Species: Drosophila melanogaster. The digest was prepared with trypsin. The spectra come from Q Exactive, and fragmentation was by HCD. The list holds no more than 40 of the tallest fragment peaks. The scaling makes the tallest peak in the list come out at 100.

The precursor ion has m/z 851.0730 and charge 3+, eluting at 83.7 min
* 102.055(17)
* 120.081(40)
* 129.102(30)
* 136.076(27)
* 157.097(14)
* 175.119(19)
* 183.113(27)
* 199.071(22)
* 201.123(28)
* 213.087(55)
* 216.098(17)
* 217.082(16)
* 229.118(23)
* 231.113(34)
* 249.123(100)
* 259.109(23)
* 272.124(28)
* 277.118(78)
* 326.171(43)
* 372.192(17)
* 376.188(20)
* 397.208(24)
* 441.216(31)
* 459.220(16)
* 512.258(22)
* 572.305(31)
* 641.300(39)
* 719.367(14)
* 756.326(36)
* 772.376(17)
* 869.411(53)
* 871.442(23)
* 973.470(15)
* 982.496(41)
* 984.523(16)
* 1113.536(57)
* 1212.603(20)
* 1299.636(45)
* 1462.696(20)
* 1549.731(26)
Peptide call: EFLSEPDLASYSVMIIDEAHER
Reliability: high
Chemical formula: C112H171N27O39S | Mass error: +0.9 ppm | Intensity explained: 80% | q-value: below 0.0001 | Protein match: RNA helicase (l(2)37Cb, Q9VIZ3) | Location: 357-378 | Taxon: Drosophila melanogaster | Measured neutral mass: 2550.197 Da | Order not fixed by the main ion series: E1-F2, L3-E5, P6-A9, H20-E21
Marked peaks:
* 102.055(17) <a_1>
* 120.081(40) <immonium F>
* 129.102(30) <?>
* 136.076(27) <immonium Y>
* 157.097(14) <?>
* 175.119(19) <y_1>
* 183.113(27) <int. LS-H2O>
* 199.071(22) <int. SE-H2O>
* 201.123(28) <int. LS>
* 213.087(55) <int. PD>
* 216.098(17) <?>
* 217.082(16) <int. SE>
* 229.118(23) <int. DL>
* 231.113(34) <?>
* 249.123(100) <a_2>
* 259.109(23) <b_2-H2O>
* 272.124(28) <?>
* 277.118(78) <b_2>
* 326.171(43) <int. PDL>
* 372.192(17) <b_3-H2O>
* 376.188(20) <?>
* 397.208(24) <int. PDLA>
* 441.216(31) <y_3>
* 459.220(16) <b_4-H2O>
* 512.258(22) <y_4>
* 572.305(31) <?>
* 641.300(39) <y_5>
* 719.367(14) <?>
* 756.326(36) <y_6>
* 772.376(17) <?>
* 869.411(53) <y_7>
* 871.442(23) <?>
* 973.470(15) <y_17²⁺>
* 982.496(41) <y_8>
* 984.523(16) <?>
* 1113.536(57) <y_9>
* 1212.603(20) <y_10>
* 1299.636(45) <y_11>
* 1462.696(20) <y_12>
* 1549.731(26) <y_13>